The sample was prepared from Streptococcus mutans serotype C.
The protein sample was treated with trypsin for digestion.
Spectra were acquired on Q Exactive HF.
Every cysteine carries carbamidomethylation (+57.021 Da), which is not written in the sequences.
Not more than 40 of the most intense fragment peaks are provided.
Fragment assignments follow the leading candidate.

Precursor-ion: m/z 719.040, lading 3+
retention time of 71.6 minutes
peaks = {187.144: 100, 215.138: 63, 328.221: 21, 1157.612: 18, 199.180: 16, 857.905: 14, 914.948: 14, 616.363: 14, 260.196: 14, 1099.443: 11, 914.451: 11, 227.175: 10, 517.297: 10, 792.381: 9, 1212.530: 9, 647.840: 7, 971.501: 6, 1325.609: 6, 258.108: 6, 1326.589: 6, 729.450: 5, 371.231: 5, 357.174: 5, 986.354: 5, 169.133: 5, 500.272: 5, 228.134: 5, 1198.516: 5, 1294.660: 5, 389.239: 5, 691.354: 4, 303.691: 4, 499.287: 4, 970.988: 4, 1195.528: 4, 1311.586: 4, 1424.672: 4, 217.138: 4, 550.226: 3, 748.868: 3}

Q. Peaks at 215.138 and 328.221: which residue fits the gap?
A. The gap is 113.083, which matches leucine or isoleucine (L/I), residue mass 113.084.

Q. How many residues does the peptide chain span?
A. Length: 19 residues.

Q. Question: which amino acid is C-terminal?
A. It is lysine (K).

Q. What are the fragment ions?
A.
- a2+, 187.144
- internal-LI-CO, 199.180
- b2+, 215.138
- internal-LI, 227.175
- internal-VQ, 228.134
- internal-QE, 258.108
- y2+, 260.196
- b3+, 328.221
- internal-VQE, 357.174
- y3-H2O+, 371.231
- y3+, 389.239
- y4-H2O+, 499.287
- y4-NH3+, 500.272
- y4+, 517.297
- y5+, 616.363
- y11++, 647.840
- y12++, 691.354
- y6+, 729.450
- y13++, 748.868
- y14++, 792.381
- y15++, 857.905
- y16++, 914.451
- y16++ iso1, 914.948
- y17++, 970.988
- y10+, 1157.612
- y11+, 1294.660

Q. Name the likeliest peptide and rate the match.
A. TLIIMSDSHGDQQIVQEIK [0.99]